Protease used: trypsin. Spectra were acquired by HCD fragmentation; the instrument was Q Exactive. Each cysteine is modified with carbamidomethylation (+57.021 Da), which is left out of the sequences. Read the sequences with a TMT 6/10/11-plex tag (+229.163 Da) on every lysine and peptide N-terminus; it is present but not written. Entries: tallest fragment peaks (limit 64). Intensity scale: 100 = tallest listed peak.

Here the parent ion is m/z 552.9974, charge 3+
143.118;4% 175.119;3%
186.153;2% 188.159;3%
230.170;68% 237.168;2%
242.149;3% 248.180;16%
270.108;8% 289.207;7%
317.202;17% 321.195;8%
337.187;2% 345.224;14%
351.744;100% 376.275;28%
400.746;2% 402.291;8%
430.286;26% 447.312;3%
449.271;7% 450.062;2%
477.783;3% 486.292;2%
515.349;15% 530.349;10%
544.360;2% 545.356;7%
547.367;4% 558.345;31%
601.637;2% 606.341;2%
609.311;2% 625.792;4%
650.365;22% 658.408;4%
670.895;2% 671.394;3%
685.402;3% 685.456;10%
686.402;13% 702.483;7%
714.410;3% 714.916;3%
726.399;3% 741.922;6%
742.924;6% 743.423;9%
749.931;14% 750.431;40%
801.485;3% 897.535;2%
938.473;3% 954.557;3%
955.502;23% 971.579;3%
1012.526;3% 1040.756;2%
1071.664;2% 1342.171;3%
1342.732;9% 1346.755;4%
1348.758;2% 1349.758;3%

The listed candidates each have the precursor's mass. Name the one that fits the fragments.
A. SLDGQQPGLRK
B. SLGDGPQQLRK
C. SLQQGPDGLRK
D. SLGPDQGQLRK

C - SLQQGPDGLRK.

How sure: confident
Assignments:
y1: 376.275
y4: 702.483
y4^2: 351.744
y7: 971.579
y7^2: 486.292
y10^2: 670.895
b1: 317.202
b2: 430.286
b3: 558.345
b4: 686.402
b5: 743.423
b7: 955.502
b8: 1012.526
y2-NH3: 515.349
y4-NH3: 685.456
y5-NH3^2: 400.746
y6-NH3: 897.535
y6-NH3^2: 449.271
y7-NH3: 954.557
y7-NH3^2: 477.783
b5-NH3: 726.399
b7-NH3: 938.473
a1: 289.207
a2: 402.291
a3: 530.349
a4: 658.408
int(LQ): 242.149
int(GPD): 270.108
tag ion: 230.170
y10^2 13C: 671.394